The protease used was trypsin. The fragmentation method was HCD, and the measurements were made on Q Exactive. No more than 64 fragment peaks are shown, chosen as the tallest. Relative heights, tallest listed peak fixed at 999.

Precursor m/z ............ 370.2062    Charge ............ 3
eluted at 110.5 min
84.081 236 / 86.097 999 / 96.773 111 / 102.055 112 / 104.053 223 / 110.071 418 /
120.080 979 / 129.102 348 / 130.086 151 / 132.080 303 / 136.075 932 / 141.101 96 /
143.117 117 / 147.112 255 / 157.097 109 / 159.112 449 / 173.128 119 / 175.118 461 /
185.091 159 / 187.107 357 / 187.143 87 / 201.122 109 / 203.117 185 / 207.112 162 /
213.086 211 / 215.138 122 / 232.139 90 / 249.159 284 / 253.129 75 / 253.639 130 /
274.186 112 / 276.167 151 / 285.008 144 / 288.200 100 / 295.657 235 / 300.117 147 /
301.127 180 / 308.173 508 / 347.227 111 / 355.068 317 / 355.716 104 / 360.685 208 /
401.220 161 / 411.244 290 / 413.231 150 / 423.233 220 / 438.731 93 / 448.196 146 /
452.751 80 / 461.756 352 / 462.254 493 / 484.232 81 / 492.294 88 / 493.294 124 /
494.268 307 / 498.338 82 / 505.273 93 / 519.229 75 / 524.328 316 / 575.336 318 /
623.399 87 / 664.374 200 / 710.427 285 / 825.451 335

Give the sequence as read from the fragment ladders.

Neutral precursor mass: 1107.597 Da, from m/z 370.2062 at charge 3+.

For the y series, read from the C-terminus and start from water plus a proton (19.018):
y1 175.118: +156.100 = R
y2 274.186: +99.068 = V
y3 411.244: +137.058 = H
y4 524.328: +113.084 = L/I
y5 623.399: +99.071 = V
y6 710.427: +87.028 = S
y7 825.451: +115.024 = D
From the last y ion to the intact peptide (MH+): 283.15 = a stretch of undetermined residues

These steps get as far as [283.15 Da]DSVLHVR, leaving the gaps open. I and L are not distinguished.

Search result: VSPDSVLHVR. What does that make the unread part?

The gap of 283.15 is VSP, calculated 283.153.
Its calculated mass is 1107.604 Da, and the precursor gives 1107.597.

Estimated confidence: 0.99
Marked peaks:
  175.118 y1+
  274.186 y2+
  411.244 y3+
  524.328 y4+
  623.399 y5+
  710.427 y6+
  355.716 y6++
  825.451 y7+
  413.231 y7++
  461.756 y8++
  308.173 y8+++
  505.273 y9++
  187.107 b2+
  452.751 y8-H2O++
  159.112 a2+
  300.117 internal-SPD
  86.097 imm L/I
  110.071 imm H